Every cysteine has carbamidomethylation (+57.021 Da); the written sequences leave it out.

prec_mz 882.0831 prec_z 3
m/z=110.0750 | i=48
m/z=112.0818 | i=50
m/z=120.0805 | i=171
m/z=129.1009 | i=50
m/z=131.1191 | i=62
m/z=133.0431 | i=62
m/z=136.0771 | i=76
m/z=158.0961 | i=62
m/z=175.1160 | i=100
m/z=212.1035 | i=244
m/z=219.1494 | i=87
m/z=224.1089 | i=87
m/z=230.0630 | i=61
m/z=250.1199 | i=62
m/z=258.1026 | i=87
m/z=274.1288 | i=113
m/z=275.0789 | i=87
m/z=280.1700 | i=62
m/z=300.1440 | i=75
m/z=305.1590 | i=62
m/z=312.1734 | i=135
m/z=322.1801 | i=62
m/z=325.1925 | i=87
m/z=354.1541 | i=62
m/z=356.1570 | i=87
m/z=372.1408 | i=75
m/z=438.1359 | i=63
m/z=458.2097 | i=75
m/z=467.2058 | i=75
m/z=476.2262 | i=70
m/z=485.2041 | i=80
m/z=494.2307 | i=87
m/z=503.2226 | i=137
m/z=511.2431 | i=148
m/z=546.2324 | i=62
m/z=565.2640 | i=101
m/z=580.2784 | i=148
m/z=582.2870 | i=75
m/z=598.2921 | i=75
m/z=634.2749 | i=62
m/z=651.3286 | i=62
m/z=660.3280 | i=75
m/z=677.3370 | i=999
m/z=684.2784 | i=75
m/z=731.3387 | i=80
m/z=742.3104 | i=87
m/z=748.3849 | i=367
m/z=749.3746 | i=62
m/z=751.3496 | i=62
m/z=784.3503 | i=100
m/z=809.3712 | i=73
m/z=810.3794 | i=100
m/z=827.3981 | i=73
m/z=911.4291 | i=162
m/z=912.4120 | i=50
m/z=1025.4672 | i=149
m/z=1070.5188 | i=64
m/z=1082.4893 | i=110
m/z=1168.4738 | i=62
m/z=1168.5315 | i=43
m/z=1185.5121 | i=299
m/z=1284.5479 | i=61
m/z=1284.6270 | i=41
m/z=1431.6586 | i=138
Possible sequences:
1. ICPNLGEASASIFVCNYAPSGNFR (90%)
Modifications: only the fixed ones
Theoretical neutral mass: 2643.2210 Da
Mass error: +2.4 ppm
Explained intensity: 58%
Organism: Oryctolagus cuniculus
Measured neutral mass: 2643.227 Da
Order not shown by the fragments: I1-N4, G6-E7, A8-I12, S20-N22
Peaks accounted for:
y1	175.1160
y2	322.1801
y5	580.2784
y6	677.3370
y7	748.3849
y8	911.4291
y9	1025.4672
y10	1185.5121
y11	1284.5479
y12	1431.6586
b4	485.2041
b5	598.2921
b7	784.3503
y2-NH3	305.1590
y4-NH3	476.2262
y7-NH3	731.3387
y10-NH3	1168.4738
y11-NH3^2	634.2749
b4-H2O	467.2058
b11-H2O	1082.4893
int CN	275.0789
int PSGNF	503.2226
int PNLGE	511.2431
int PNLGEA	582.2870
imm(F)	120.0805
imm(C(cam))	133.0431
imm(Y)	136.0771

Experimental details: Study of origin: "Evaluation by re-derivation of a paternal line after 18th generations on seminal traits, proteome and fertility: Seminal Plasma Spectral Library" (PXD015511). Organism of origin: Oryctolagus cuniculus. Conditions of this sample: strain: paternal line R; material: seminal plasma; extract: 1D SDS-PAGE gel slices, in-gel trypsin digest. Proteins were proteolysed with trypsin. Recorded on TripleTOF 5600.